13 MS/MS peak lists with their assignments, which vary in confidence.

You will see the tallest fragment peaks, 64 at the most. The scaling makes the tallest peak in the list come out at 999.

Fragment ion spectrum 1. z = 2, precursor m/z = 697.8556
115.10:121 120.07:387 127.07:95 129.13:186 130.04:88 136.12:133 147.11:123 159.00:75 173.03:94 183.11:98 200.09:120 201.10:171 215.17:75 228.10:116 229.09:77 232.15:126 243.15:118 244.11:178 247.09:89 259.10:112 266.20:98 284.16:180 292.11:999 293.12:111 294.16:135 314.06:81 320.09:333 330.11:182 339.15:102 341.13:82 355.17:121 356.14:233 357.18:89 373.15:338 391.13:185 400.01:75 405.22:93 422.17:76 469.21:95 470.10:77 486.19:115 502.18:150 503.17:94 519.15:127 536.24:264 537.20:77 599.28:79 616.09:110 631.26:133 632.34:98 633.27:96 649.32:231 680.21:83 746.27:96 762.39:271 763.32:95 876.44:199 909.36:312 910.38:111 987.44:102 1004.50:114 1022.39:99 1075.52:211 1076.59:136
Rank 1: KN(deam)EIM(ox)LLNQM(ox)K, very high
Chemical formula: C58H103N15O20S2
Precursor mass error: +1.5 ppm
Cleavages seen: 9 of 10
Precursor neutral mass: 1393.697 Da
Order taken from the database: K1-N2
Fragment assignments: 129.13 y1-18, 147.11 y1, 244.11 b2, 294.16 y2, 355.17 b3-18, 356.14 b3-17, 373.15 b3, 422.17 y3, 469.21 b4-17, 486.19 b4, 536.24 y4, 537.20 y4 13C, 649.32 y5, 746.27 b6, 762.39 y6, 763.32 y6 13C, 909.36 y7, 910.38 y7 13C, 1022.39 y8

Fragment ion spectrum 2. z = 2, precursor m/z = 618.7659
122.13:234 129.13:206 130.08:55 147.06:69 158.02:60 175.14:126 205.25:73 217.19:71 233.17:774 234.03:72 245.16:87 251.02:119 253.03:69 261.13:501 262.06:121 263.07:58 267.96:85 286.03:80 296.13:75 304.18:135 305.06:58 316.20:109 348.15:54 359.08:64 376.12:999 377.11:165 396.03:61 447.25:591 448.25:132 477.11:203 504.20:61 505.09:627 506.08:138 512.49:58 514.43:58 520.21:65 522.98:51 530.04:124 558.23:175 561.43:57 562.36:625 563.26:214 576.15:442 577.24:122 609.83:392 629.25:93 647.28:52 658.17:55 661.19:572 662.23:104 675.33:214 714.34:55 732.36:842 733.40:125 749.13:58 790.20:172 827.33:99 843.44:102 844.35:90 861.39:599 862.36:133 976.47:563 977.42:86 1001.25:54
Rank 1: DTSAEN(deam)IENN(deam)K, low; alternatively DTSAEN(deam)IEN(deam)NK, very low; alternatively DTSAENIEN(deam)N(deam)K, very low
Precursor neutral mass: 1235.517 Da
Fragment assignments (first sequence): 129.13 y1-18, 147.06 y1, 217.19 b2, 245.16 y2-17, 286.03 b3-18, 304.18 b3, 359.08 y3-17, 376.12 y3, 377.11 y3 13C, 504.20 b5, 505.09 y4, 506.08 y4 13C, 561.43 y10^2+, 609.83 p-18^2+, 714.34 b7-18, 732.36 b7, 843.44 b8-18, 861.39 b8

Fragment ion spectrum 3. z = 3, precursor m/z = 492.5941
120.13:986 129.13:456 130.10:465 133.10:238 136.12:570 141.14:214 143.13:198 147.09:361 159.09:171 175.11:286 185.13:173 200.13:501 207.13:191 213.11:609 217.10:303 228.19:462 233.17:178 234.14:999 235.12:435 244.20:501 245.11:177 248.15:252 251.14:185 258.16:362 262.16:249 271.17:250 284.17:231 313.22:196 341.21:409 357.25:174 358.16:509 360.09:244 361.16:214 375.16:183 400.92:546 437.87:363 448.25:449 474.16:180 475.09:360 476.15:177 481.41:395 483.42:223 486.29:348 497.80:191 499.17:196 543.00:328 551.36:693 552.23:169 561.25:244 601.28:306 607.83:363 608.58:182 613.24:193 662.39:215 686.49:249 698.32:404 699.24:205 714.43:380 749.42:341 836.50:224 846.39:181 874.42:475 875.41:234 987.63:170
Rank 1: NFLNLC(cam)LDKNPK, very high
Chemical formula: C65H106N18O19S
Precursor mass error: +0.2 ppm
Cleavages seen: 10 of 11
Precursor neutral mass: 1474.760 Da
Order taken from the database: N1-F2
Fragment assignments: 120.13 imm(F), 129.13 y1-18, 147.09 y1, 234.14 a2, 244.20 y2, 262.16 b2, 358.16 y3, 375.16 b3, 437.87 y7^2+, 486.29 y4, 551.36 y9^2+, 601.28 y5, 607.83 y10^2+, 714.43 y6, 874.42 y7, 987.63 y8

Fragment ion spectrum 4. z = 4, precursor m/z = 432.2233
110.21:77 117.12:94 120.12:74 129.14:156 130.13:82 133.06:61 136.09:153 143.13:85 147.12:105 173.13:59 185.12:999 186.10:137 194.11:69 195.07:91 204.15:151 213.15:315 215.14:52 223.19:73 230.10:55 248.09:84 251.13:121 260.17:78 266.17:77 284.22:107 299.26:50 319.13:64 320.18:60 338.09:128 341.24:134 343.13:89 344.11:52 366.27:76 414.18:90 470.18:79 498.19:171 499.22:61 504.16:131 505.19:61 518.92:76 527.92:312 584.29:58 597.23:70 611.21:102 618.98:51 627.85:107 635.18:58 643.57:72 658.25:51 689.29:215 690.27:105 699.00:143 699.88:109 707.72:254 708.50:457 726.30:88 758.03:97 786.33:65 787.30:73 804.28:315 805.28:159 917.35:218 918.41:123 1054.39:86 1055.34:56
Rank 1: VLVC(cam)SIHLN(deam)GQYGHK, high
Chemical formula: C76H120N22O22S
Precursor mass error: -1.6 ppm
Cleavages seen: 11 of 14
Precursor neutral mass: 1724.864 Da
Order taken from the database: V1-L2, G10-Q11, G13-H14
Fragment assignments: 110.21 imm(H), 129.14 y1-18, 136.09 imm(Y), 147.12 y1, 185.12 a2, 195.07 b2-18, 213.15 b2, 266.17 y2-18, 284.22 y2 or a3, 341.24 y3, 504.16 y4, 527.92 y9^2+, 584.29 y10^2+, 627.85 y11^2+, 689.29 y6, 690.27 y6 13C, 699.00 y12-18^2+, 707.72 y12^2+, 787.30 y7-17, 804.28 y7, 805.28 y7 13C, 917.35 y8, 918.41 y8 13C, 1054.39 y9, 1055.34 y9 13C

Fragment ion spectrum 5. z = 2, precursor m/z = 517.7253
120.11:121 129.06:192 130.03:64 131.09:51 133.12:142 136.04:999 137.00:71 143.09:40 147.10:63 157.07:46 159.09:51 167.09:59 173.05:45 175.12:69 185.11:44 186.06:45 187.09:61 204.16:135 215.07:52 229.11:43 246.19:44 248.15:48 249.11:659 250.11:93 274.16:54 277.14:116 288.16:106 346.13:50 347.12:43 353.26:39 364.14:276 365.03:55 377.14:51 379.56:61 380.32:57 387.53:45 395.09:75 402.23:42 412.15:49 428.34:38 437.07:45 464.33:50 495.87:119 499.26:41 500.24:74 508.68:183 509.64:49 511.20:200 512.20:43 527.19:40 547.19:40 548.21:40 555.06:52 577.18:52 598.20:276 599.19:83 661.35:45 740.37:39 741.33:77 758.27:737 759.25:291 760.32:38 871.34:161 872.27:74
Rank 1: YLC(cam)SFC(cam)GK, very high
Chemical formula: C45H67N11O13S2
Precursor mass error: -0.1 ppm
Cleavages seen: 7 of 7
Precursor neutral mass: 1033.436 Da
Order taken from the database: none
Fragment assignments: 120.11 imm(F), 129.06 y1-18, 147.10 y1, 186.06 y2-18, 187.09 y2-17, 204.16 y2, 249.11 a2, 277.14 b2, 346.13 y3-18, 364.14 y3, 365.03 y3 13C, 437.07 b3, 508.68 p-18^2+, 511.20 y4, 512.20 y4 13C, 598.20 y5, 599.19 y5 13C, 741.33 y6-17, 758.27 y6, 759.25 y6 13C, 871.34 y7, 872.27 y7 13C

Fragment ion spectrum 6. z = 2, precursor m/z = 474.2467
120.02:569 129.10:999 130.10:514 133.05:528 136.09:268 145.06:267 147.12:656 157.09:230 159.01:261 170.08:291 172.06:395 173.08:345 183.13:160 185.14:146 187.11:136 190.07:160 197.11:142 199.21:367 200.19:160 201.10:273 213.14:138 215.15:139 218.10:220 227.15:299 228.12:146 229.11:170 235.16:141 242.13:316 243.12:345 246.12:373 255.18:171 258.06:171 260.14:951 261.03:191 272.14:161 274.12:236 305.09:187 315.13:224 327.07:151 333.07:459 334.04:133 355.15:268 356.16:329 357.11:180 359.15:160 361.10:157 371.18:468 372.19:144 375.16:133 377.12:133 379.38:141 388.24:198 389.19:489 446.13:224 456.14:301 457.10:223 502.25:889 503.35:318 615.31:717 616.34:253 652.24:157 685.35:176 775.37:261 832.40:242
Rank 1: N(deam)GC(cam)IIELK, very high
Chemical formula: C40H70N10O14S
Precursor mass error: -0.5 ppm
Cleavages seen: 7 of 7
Precursor neutral mass: 946.479 Da
Order taken from the database: none
Fragment assignments: 129.10 y1-18, 145.06 a2, 147.12 y1, 242.13 y2-18, 260.14 y2, 305.09 a3, 315.13 b3-18, 333.07 b3, 388.24 y6^2+, 389.19 y3, 446.13 b4, 502.25 y4, 503.35 y4 13C, 615.31 y5, 616.34 y5 13C, 775.37 y6, 832.40 y7

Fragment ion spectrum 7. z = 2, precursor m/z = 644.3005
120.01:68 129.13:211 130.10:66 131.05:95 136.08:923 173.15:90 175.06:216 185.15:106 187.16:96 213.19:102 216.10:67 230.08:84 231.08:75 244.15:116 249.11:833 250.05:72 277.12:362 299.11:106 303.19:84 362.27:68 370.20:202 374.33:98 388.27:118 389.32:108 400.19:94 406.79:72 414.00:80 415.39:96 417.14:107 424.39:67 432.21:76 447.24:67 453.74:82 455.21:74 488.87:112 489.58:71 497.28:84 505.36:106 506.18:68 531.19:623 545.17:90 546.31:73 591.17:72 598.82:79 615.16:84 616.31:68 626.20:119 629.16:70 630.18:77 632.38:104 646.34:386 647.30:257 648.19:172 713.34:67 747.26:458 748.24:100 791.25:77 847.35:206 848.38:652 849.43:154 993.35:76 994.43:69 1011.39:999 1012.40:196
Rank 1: IYYTTN(deam)NNQR, high; alternatively IYYTTNN(deam)NQR, very low
Chemical formula: C55H82N16O20
Precursor mass error: -2.1 ppm
Cleavages seen: 8 of 9
Precursor neutral mass: 1286.586 Da
Order taken from the database: I1-Y2
Fragment assignments (first sequence): 136.08 imm(Y), 175.06 y1, 249.11 a2, 277.12 b2, 303.19 y2, 374.33 y6^2+, 400.19 y3-17, 417.14 y3, 497.28 y8-18^2+, 531.19 y4, 629.16 y5-17, 646.34 y5, 747.26 y6, 748.24 y6 13C, 848.38 y7, 849.43 y7 13C, 993.35 y8-18, 1011.39 y8, 1012.40 y8 13C

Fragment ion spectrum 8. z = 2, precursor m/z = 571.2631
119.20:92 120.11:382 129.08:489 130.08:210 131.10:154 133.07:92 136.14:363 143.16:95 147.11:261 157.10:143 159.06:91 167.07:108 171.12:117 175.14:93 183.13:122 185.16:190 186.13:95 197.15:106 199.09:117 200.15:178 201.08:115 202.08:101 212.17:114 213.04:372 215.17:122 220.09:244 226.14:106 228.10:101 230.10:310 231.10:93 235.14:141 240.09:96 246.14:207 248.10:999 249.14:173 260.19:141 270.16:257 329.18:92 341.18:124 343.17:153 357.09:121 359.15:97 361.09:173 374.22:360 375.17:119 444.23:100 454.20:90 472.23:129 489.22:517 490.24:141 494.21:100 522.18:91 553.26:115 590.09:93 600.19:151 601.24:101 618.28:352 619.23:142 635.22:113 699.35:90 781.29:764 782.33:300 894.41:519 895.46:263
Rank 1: SC(cam)IYEN(deam)NIK, moderate; alternatively SC(cam)IYENN(deam)IK, very low
Precursor neutral mass: 1140.512 Da
Fragment assignments (first sequence): 129.08 y1-18, 136.14 imm(Y), 147.11 y1, 220.09 a2, 230.10 b2-18, 248.10 b2, 260.19 y2, 343.17 b3-18, 361.09 b3, 374.22 y3, 375.17 y3 13C, 472.23 y4-17, 489.22 y4, 490.24 y4 13C, 618.28 y5, 619.23 y5 13C, 635.22 b5-18, 781.29 y6, 782.33 y6 13C, 894.41 y7, 895.46 y7 13C

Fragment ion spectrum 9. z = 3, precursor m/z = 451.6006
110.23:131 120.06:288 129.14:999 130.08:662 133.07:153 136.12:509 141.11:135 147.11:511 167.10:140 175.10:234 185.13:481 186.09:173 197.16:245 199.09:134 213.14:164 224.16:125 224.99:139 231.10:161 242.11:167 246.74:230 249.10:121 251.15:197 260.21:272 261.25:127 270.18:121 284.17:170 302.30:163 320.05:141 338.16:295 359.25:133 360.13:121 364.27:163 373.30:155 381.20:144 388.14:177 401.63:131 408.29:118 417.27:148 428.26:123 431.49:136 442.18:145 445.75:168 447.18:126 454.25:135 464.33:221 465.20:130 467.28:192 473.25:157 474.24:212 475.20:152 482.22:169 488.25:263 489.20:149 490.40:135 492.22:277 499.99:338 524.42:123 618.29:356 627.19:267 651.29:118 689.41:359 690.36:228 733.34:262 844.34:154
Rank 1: KLLHQN(deam)GSTLIK, very high
Chemical formula: C60H105N17O18
Precursor mass error: -1.8 ppm
Cleavages seen: 9 of 11
Precursor neutral mass: 1351.780 Da
Order taken from the database: K1-L2, G7-S8
Fragment assignments: 147.11 y1, 242.11 b2, 246.74 b4^2+, 260.21 y2, 338.16 b3-17, 373.30 y3, 445.75 p-18^3+, 474.24 y4, 492.22 b4, 499.99 y9^2+, 618.29 y6, 733.34 y7

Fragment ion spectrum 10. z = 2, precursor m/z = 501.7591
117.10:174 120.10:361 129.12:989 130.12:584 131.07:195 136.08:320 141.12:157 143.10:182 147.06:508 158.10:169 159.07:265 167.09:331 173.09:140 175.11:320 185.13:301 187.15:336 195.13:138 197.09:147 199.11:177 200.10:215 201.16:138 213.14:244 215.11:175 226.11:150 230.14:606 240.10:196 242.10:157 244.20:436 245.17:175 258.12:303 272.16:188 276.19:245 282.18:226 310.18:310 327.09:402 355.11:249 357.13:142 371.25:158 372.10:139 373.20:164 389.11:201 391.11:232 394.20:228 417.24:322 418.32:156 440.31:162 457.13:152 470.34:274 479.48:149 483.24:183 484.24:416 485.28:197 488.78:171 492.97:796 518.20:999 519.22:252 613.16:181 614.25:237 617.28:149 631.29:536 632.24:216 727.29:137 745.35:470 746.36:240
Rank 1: QN(deam)QLEIEK, moderate; alternatively Q(deam)NQLEIEK, very low
Precursor neutral mass: 1001.504 Da
Fragment assignments (first sequence): 129.12 y1-18, 147.06 y1, 226.11 b2-18, 276.19 y2, 355.11 b3-17, 372.10 b3, 389.11 y3, 492.97 p-18^2+, 518.20 y4, 519.22 y4 13C, 614.25 b5, 631.29 y5, 632.24 y5 13C, 727.29 b6

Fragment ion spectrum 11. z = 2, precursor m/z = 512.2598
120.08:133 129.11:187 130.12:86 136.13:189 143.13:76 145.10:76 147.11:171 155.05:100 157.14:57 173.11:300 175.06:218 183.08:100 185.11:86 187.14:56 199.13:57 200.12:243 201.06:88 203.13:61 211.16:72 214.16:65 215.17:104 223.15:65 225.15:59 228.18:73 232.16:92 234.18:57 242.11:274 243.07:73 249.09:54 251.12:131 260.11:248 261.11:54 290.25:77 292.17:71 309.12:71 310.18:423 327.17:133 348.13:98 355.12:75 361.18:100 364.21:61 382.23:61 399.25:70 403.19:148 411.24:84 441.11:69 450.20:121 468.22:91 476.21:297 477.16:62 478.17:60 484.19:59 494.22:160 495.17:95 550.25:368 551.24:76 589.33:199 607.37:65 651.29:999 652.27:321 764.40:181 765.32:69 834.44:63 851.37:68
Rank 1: N(deam)GSITFLDR, very high
Chemical formula: C44H70N12O16
Precursor mass error: +1.7 ppm
Cleavages seen: 7 of 8
Precursor neutral mass: 1022.505 Da
Order taken from the database: N1-G2
Fragment assignments: 120.08 imm(F), 145.10 a2, 155.05 b2-18, 157.14 y1-18, 173.11 b2, 175.06 y1, 232.16 a3, 242.11 b3-18, 260.11 b3, 290.25 y2, 355.12 b4-18, 403.19 y3, 550.25 y4, 551.24 y4 13C, 651.29 y5, 652.27 y5 13C, 764.40 y6, 765.32 y6 13C, 834.44 y7-17, 851.37 y7

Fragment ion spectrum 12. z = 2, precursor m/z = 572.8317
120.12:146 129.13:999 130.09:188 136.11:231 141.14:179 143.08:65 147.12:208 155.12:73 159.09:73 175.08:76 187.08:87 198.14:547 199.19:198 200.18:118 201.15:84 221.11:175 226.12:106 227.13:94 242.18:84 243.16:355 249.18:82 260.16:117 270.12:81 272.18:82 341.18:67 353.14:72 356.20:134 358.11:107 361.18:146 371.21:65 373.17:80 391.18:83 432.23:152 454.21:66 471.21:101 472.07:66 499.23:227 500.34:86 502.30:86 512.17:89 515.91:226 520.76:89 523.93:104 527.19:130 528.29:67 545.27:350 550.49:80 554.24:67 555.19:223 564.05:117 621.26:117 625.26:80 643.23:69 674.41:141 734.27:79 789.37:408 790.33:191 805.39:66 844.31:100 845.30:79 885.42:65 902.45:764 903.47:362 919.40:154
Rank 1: Q(deam)LIN(deam)TGKQLK, very high
Chemical formula: C50H89N13O17
Precursor mass error: -1.0 ppm
Cleavages seen: 5 of 9
Precursor neutral mass: 1143.649 Da
Order taken from the database: Q1-L2, T5-Q8
Fragment assignments: 129.13 y1-18, 147.12 y1, 226.12 b2-17, 242.18 y2-18, 243.16 b2, 260.16 y2, 356.20 b3, 371.21 y3-17, 454.21 b4-17, 471.21 b4, 554.24 b5-18, 555.19 b5-17, 564.05 p-18^2+, 674.41 y6, 789.37 y7, 790.33 y7 13C, 885.42 b8, 902.45 y8, 903.47 y8 13C

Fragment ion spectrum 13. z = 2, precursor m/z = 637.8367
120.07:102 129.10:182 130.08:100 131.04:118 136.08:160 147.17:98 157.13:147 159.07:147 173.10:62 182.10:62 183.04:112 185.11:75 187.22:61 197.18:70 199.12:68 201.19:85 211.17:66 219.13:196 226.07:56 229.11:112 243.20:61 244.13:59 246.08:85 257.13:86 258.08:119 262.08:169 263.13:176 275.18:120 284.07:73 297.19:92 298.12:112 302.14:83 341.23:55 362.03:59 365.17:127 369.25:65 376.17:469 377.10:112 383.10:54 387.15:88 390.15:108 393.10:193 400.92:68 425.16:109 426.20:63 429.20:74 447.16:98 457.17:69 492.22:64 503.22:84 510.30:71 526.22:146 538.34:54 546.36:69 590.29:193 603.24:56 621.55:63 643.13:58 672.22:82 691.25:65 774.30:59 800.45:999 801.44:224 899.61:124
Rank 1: IDM(ox)VPLSLDQK, very high
Chemical formula: C55H95N13O19S
Precursor mass error: +0.0 ppm
Cleavages seen: 8 of 10
Precursor neutral mass: 1273.659 Da
Order taken from the database: I1-D2, P5-L6
Fragment assignments: 129.10 y1-18, 147.17 y1, 201.19 a2, 211.17 b2-18, 229.11 b2, 257.13 y2-18, 275.18 y2, 376.17 b3, 377.10 b3 13C, 390.15 y3, 400.92 y7^2+, 447.16 a4, 457.17 b4-18, 503.22 y4, 590.29 y5, 800.45 y7, 801.44 y7 13C, 899.61 y8

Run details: Biological source: Plasmodium berghei anka. Fragments were measured at unit resolution, so match them within 0.5 m/z.